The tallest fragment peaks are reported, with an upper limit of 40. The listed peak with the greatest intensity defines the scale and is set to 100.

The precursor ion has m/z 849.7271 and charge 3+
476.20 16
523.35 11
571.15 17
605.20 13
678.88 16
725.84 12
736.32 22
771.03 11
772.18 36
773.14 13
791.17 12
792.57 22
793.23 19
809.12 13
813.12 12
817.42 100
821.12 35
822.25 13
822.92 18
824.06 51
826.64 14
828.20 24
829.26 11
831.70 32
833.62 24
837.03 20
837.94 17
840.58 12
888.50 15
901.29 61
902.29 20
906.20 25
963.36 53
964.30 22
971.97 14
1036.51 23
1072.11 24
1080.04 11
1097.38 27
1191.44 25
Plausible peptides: {"[TMT6plex]-EC[Carbamidomethyl]PGVEPVC[Carbamidomethyl]VDLGDWEATER": "90%"}
Modifications: a TMT 6/10/11-plex tag on the N-terminus, carbamidomethylation on C2 and carbamidomethylation on C9 | Chemical formula: C105[13C]4H168N27[15N]O38S2 | Intensity explained: 59% | Backbone bonds with an ion: 11 of 19 | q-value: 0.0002 | Order not fixed by the main ion series: E1-V5, P7-V8, C9-V10, T18-R20
Annotation: 476.20 y4, 605.20 y5, 678.88 b10 2+, 725.84 y12 2+, 736.32 b11 2+, 772.18 b5, 773.14 b5 M+1, 791.17 y6, 793.23 b12 2+, 821.12 b13 2+, 824.06 y14 2+, 888.50 y15 2+, 901.29 b6, 902.29 b6 M+1, 906.20 y7, 963.36 y8, 964.30 y8 M+1, 971.97 b15 2+, 1036.51 b16 2+, 1072.11 b17 2+, 1097.38 b8, 1191.44 y10

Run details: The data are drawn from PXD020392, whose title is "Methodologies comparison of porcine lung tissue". Sample source (organism): Sus scrofa domesticus. The sample: material: lung tissue; tmt mix: control and hydrogen sulfide inhalation lung samples; fraction: fraction 4. Cleaved with trypsin. Mass spectrometer: Orbitrap Fusion Lumos. Fragmentation method: CID. The fragment scans are low resolution (about ±0.5 m/z).